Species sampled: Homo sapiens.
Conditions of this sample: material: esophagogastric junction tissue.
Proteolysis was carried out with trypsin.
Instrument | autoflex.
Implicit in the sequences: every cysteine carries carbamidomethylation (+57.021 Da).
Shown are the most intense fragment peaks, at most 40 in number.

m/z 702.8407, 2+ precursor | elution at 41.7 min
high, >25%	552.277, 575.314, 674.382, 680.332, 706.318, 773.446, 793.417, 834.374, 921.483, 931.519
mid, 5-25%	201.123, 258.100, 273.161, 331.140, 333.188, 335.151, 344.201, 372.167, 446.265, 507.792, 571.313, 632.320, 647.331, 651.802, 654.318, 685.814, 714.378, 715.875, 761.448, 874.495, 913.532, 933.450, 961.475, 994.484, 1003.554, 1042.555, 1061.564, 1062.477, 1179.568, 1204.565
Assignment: TVAAEVQEELCR [0.99]
Calculated mass: 1403.6715 Da
Precursor mass error: -3.3 ppm
Explained intensity: 21%
Bonds covered: 6 of 11
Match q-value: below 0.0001
Taxon: Homo sapiens
Measured neutral mass: 1403.667 Da
Termini: one end was not made by the enzyme
Order taken from the database: T1-V2, E8-L10, C11-R12
Ion assignments:
201.12 → b2
335.15 → y2
571.31 → b6
706.32 → y5
834.37 → y6
933.45 → y7
1062.48 → y8
1204.57 → y10